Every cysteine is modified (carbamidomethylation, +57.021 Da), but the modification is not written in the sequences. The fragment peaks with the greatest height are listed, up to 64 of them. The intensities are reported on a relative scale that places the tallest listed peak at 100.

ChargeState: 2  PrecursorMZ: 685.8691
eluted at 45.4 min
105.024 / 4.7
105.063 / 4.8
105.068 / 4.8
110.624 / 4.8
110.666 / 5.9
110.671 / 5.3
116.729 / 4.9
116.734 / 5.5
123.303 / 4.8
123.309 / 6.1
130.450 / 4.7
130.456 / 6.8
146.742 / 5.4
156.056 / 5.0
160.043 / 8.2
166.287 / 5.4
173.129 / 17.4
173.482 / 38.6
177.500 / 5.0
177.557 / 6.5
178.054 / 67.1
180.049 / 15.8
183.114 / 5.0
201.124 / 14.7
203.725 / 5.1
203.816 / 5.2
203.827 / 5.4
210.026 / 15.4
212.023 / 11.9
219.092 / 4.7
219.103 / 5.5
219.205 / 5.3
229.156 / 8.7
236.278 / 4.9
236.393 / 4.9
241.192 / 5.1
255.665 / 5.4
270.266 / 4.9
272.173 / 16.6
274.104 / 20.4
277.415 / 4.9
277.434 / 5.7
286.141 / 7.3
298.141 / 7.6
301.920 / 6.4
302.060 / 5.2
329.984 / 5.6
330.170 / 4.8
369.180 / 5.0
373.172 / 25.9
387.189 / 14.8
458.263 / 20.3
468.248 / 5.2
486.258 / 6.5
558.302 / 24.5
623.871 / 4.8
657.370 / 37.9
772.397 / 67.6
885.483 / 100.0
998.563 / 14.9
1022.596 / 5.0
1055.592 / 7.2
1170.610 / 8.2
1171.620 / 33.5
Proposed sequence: VTDGIIDVTANPR [very high]
Modifications: none | Matched intensity: 52% | Bond coverage: 8 of 12 | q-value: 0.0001 | Protein match: Uncharacterized protein (DVU_3333, Q725U2) | Position in protein: 32-44 | Observed mass: 1369.724 Da | Order not fixed by the main ion series: V1-T2, T9-N11, P12-R13
Fragment matches:
y8 885.483
y7 772.397
y6 657.370
b4 373.172
y5 558.302
int. TDG 274.104
a5 458.263
a2 173.129
y2 272.173
y9 998.563
int. TDGI 387.189
b2 201.124
y11 1170.610
b3-H2O 298.141
int. DGI 286.141
y10 1055.592
b5 486.258
b5-H2O 468.248
b2-H2O 183.114

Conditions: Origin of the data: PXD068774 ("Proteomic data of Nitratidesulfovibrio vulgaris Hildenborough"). Organism: Nitratidesulfovibrio vulgaris str. Hildenborough. Recorded for this sample: strain: Hildenborough DSM 644; material: whole cell pellet; treatment: no sulfamethoxazole; dose: 0 µM; medium: hydrogen, acetate, sulfate; time: day 31, late stationary phase; extract: tryptic digest of crude extract. Digest: trypsin. Run on Orbitrap Fusion, fragmented with HCD.